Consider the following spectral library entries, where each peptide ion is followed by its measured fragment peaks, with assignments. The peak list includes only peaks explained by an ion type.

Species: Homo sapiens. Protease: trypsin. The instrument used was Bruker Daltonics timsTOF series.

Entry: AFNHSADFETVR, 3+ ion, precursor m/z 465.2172
375.231	100	y3
411.161	10	int HSAD
453.193	11	b4-NH3
486.264	44	y4-H2O
501.710	9	b9-NH3++
504.275	92	y4
522.247	20	y9-H2O++
529.252	13	a5
531.249	30	y9++
557.240	17	b5
579.276	9	y10-H2O++
588.280	9	y10++
610.272	18	b11++
628.281	21	b6
651.347	39	y5
652.804	8	y11-H2O++
743.307	50	b7
766.375	12	y6
890.374	9	b8
924.452	8	y8
Match probability: 0.99